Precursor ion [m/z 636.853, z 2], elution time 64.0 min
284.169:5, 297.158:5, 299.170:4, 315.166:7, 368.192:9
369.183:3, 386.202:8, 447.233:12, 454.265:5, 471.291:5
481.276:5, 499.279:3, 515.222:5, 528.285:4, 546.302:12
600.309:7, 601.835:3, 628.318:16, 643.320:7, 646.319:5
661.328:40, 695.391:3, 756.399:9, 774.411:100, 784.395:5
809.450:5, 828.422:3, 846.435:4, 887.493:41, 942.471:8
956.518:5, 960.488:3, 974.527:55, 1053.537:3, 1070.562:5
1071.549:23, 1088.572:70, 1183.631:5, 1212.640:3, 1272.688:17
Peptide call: ALNSIIDVYHK (prob. 99%)
Chemical formula: C58H93N15O17; Calculated monoisotopic mass: 1271.6874 Da; Bond coverage: 8 of 10; Protein match: Protein S100-A8 (S100A8, P05109); Location: 8-18; Precursor neutral mass: 1271.691 Da; Stretches of unproven order: A1-L2, H10-K11
Assignments:
| m/z | ion |
|---|---|
| 284.169 | y2+ |
| 299.170 | b3+ |
| 315.166 | int. LNS |
| 368.192 | b4-H2O+ |
| 386.202 | b4+ |
| 447.233 | y3+ |
| 481.276 | b5-H2O+ |
| 515.222 | int. DVYH |
| 546.302 | y4+ |
| 643.320 | y5-H2O+ |
| 661.328 | y5+ |
| 756.399 | y6-H2O+ |
| 774.411 | y6+ |
| 887.493 | y7+ |
| 956.518 | y8-H2O+ |
| 974.527 | y8+ |
| 1070.562 | y9-H2O+ |
| 1071.549 | y9-NH3+ |
| 1088.572 | y9+ |
| 1183.631 | y10-H2O+ |
| 1272.688 | parent+ |

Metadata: The sample under study is from Homo sapiens. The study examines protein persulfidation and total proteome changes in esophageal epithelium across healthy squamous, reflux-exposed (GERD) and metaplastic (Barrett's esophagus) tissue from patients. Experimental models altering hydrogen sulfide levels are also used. Biopsies lysed in HEN buffer with NBF-Cl; persulfidated proteins enriched (dimedone-based switch) or total proteome after methanol/chloroform precipitation; trypsin digestion, HLB desalting; nanoLC C18 gradient, timsTOF Pro 2 PASEF DDA; PEAKS Online. Sample conditions: material: esophageal biopsy. The digest was prepared with trypsin. The data come from timsTOF Pro 2.